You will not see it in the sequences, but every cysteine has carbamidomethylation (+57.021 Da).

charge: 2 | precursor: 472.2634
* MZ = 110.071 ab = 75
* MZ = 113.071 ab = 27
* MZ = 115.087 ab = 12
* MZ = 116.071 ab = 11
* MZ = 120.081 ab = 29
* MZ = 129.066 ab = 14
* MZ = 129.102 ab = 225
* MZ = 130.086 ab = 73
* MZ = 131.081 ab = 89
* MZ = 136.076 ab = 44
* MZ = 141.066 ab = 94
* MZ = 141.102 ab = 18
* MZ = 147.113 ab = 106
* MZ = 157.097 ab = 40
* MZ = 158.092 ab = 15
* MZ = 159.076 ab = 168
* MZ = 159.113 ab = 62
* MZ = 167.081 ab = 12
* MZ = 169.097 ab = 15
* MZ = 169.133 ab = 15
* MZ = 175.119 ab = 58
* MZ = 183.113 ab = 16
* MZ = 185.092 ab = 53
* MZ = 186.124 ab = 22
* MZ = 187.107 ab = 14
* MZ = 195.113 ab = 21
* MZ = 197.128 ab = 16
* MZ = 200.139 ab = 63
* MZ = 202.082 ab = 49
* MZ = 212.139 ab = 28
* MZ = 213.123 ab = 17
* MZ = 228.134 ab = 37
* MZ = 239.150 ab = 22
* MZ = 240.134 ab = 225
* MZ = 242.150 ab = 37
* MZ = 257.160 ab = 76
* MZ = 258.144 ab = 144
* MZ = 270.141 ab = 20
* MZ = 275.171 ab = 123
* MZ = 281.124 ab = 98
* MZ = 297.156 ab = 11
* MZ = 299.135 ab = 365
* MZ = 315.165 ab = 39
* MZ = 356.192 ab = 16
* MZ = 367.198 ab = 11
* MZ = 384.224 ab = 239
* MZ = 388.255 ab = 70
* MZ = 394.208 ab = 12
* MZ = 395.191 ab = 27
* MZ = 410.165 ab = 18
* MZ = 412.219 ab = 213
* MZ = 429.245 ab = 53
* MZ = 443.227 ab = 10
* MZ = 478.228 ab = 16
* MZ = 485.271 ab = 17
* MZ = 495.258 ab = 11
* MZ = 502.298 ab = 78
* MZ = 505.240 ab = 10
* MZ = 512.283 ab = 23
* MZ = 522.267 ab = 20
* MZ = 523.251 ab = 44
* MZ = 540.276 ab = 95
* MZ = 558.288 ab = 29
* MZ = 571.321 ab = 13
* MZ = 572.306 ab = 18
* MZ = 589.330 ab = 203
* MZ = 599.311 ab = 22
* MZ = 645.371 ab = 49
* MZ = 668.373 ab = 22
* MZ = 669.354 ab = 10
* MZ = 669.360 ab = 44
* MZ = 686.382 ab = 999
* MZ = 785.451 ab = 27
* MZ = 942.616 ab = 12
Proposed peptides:
  ASVPSNIQK - 99%
Monoisotopic mass: 942.5134 Da; Error: -1.3 ppm; Explained intensity: 83%; Cleavages seen: 7 of 8; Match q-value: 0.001; Source protein: SFRICE_003480 (LOC118275343, A0A2H1V315); Neutral mass: 942.512 Da; Order not fixed by the main ion series: A1-S2
Assigned peaks:
147.113	y1+
275.171	y2+
388.255	y3+
502.298	y4+
589.330	y5+
686.382	y6+
785.451	y7+
159.076	b2+
258.144	b3+
669.354	b7+
129.102	y1-H2O+
130.086	y1-NH3+
257.160	y2-H2O+
485.271	y4-NH3+
571.321	y5-H2O+
572.306	y5-NH3+
668.373	y6-H2O+
384.224	y7-H2O++
141.066	b2-H2O+
240.134	b3-H2O+
131.081	a2+
157.097	PS-CO internal
159.113	SV-CO internal
167.081	PS-H2O internal
169.097	SV-H2O internal
169.133	VP-CO internal
185.092	PS internal
187.107	SV internal
197.128	VP internal
200.139	NI-CO internal
202.082	SN internal
228.134	NI internal
242.150	IQ internal
281.124	PSN-H2O internal
297.156	SNI-H2O internal
299.135	PSN internal
315.165	SNI internal
356.192	NIQ internal
412.219	PSNI internal
443.227	SNIQ internal
540.276	PSNIQ internal

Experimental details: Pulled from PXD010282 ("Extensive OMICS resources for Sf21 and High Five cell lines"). Species listed for the study: Spodoptera frugiperda and Trichoplusia ni. The sample was digested using trypsin. Processing: isotope clusters collapsed and converted to charge 1; other peaks left as measured.